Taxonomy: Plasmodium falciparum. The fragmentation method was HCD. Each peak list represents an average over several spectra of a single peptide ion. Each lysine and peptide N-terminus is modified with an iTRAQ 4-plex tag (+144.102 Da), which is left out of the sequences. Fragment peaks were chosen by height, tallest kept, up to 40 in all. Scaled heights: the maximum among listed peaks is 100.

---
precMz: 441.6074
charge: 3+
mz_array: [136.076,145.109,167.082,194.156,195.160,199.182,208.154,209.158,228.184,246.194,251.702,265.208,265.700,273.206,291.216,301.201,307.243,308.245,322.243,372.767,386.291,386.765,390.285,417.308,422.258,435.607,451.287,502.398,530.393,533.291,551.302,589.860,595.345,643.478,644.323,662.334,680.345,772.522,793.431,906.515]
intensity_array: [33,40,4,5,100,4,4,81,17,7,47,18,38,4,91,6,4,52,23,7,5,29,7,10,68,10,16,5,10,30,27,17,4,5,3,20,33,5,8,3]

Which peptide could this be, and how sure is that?
KLLEEMK - firm

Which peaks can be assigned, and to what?
mz,ion
291.216,y1
422.258,y2
551.302,y3
680.345,y4
793.431,y5
906.515,y6
417.308,b1
209.158,b1 2+
530.393,b2
265.700,b2 2+
643.478,b3
322.243,b3 2+
772.522,b4
386.765,b4 2+
451.287,b5 2+
273.206,y1-H2O
533.291,y3-H2O
662.334,y4-H2O
502.398,a2
435.607,p-H2O 3+
145.109,whole tag

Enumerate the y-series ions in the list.
y1, y2, y3, y4, y5 and y6.

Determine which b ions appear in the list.
b1, b2, b3, b4 and b5.